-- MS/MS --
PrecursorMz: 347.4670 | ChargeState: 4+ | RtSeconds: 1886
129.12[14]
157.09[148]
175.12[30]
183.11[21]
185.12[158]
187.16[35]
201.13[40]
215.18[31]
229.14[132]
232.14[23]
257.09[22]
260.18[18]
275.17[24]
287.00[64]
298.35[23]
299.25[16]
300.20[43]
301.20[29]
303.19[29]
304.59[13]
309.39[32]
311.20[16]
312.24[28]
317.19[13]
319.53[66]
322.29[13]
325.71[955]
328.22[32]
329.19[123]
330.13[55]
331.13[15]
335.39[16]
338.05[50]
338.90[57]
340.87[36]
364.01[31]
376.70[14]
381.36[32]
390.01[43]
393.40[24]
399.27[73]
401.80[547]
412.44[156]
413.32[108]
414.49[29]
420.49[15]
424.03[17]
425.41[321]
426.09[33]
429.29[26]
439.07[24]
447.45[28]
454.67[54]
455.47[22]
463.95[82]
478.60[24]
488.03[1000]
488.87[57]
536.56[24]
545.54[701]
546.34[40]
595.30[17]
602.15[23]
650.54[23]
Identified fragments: {"y9 2+": 488.03, "y6 2+ or y9 3+": 325.71, "y10 2+": 545.54, "y11 3+": 401.80, "y12 3+": 425.41, "b2": 185.12, "a2": 157.09, "b3": 298.35, "y6": 650.54}
Ranking:
1. LAIDPVKPVGHLK, probability 99%
Mods: none
Formula: C65H111N17O16
Precursor mass error: -0.4 ppm
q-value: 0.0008
Precursor neutral mass: 1385.839 Da
Order taken from the database: P5-K7, P8-K13

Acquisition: Sample conditions: run type: fraction series; organism: Methanosaeta and Candidatus Velamenicoccus archaeovorus (enrichment culture); material: cells; medium: methanogenic medium with limonene as carbon source; extract: 10 000 S pellet (10kS cells); fraction: gel slice 02. The proteins underwent trypsin digestion. Tandem mass spectra were obtained on LTQ Orbitrap Velos by means of CID fragmentation. Expect fragment mass errors of up to 0.5 m/z.